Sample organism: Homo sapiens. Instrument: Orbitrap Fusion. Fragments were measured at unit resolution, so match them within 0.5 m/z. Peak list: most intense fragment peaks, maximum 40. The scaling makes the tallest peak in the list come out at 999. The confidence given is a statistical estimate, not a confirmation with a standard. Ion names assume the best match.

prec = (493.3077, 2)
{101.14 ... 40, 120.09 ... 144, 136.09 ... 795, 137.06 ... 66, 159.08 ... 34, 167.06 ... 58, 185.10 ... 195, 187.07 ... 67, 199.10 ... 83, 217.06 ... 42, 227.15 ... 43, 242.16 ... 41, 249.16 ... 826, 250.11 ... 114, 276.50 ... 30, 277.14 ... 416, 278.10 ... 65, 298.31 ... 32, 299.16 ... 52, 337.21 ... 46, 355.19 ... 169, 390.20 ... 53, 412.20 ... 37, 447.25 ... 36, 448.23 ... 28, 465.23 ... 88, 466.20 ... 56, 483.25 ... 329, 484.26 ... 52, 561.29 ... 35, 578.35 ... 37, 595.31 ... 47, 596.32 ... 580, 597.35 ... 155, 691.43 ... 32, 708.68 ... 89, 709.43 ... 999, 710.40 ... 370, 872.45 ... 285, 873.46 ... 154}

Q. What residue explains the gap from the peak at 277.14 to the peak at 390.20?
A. With a residue mass of 113.08, leucine or isoleucine (L/I) matches the gap of 113.06.

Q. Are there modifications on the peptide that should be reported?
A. Yes, list a heavy SILAC label on R8.

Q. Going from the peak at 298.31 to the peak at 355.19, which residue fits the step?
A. For a gap of 56.88, the match is glycine (G), with residue mass 57.02.

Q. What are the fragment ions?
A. 185.10 y1 | 298.31 y2 | 355.19 y3 | 483.25 y4 | 242.16 y4(2+) | 596.32 y5 | 709.43 y6 | 872.45 y7 | 277.14 b2 | 390.20 b3 | 167.06 y1-H2O | 337.21 y3-H2O | 465.23 y4-H2O | 578.35 y5-H2O | 691.43 y6-H2O | 249.16 a2 | 136.09 imm Y | 597.35 y5+i | 710.40 y6+i | 873.46 y7+i

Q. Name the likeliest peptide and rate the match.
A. LYLLQGIR[Label:13C(6)15N(4)] [99%]

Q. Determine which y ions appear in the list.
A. y1, y2, y3, y4, y5, y6 and y7.